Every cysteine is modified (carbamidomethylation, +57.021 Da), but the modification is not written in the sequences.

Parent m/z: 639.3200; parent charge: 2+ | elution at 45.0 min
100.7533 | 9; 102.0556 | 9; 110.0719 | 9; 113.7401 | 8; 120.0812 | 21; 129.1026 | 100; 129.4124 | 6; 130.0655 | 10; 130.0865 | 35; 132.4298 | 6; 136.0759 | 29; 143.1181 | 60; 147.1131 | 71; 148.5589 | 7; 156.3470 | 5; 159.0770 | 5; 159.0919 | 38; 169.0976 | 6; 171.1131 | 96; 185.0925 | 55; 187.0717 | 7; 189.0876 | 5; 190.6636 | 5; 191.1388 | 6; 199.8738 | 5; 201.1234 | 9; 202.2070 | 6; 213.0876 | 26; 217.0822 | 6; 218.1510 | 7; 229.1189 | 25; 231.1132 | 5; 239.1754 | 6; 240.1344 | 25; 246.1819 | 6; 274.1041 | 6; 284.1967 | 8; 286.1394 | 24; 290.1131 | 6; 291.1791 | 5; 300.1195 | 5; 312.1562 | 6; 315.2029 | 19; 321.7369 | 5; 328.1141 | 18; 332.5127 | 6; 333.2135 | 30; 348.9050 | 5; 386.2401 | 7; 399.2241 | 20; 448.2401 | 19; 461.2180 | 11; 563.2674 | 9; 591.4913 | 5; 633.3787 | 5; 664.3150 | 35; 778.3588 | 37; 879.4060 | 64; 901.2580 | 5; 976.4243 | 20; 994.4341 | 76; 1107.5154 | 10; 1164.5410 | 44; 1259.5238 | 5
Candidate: LGLDTNTDDSVK (90%)
Molecular formula: C52H88N14O23
Monoisotopic mass: 1276.6147 Da
Precursor error: +8.4 ppm
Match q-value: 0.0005
Annotated peaks:
147.1131	y1
246.1819	y2
333.2135	y3
448.2401	y4
563.2674	y5
664.3150	y6
778.3588	y7
879.4060	y8
994.4341	y9
1107.5154	y10
1164.5410	y11
171.1131	b2
284.1967	b3
399.2241	b4
129.1026	y1-H2O
130.0865	y1-NH3
315.2029	y3-H2O
976.4243	y9-H2O
143.1181	a2
189.0876	DT-CO internal
201.1234	LD-CO internal
217.0822	DT internal
229.1189	LD internal
286.1394	GLD internal

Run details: Cleaved with trypsin. Measurements were performed with Q Exactive as the instrument.